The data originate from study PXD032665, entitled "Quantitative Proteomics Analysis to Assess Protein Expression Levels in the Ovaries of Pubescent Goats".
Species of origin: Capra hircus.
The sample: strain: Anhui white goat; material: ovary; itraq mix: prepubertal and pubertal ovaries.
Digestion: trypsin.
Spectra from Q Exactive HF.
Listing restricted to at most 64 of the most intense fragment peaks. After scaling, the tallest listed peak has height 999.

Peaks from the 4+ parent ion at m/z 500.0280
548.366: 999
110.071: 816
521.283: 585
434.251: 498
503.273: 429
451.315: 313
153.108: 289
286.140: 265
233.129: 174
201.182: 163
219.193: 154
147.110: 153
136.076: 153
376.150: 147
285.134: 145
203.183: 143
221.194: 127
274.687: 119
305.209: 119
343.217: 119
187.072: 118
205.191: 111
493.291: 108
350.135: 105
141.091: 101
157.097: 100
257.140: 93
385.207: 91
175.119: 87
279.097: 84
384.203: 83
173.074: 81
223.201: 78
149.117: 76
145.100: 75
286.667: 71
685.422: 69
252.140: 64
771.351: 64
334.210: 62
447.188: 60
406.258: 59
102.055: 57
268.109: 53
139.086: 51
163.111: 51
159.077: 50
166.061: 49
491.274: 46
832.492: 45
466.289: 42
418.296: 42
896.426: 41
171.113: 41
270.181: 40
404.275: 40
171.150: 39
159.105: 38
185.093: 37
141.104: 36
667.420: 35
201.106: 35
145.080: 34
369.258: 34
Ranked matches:
  [iTRAQ8plex]-ESPYDAVVFHPK[iTRAQ8plex]: confident
Elemental formula: C79[13C]14H141N21[15N]2O25; Precursor mass error: -2.5 ppm; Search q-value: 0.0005; Residues the ladder does not order: P3-D5, A6-V8
Annotation: E immonium 102.055, H immonium 110.071, Y immonium 136.076, internal-SP-CO 157.097, internal-DA-CO 159.077, internal-AV 171.113, internal-SP 185.093, internal-DA 187.072, internal-FH-CO 257.140, internal-AVV 270.181, y2²⁺ 274.687, internal-YD 279.097, internal-FH 285.134, internal-DAV 286.140, tag ion 305.209, y3²⁺ 343.217, internal-PYD 376.150, internal-VFH 384.203, internal-DAVV 385.207, a1 406.258, b1 434.251, y1 451.315, a2 493.291, b2-H2O 503.273, b2 521.283, y2 548.366, y3 685.422, y4 832.492, b5 896.426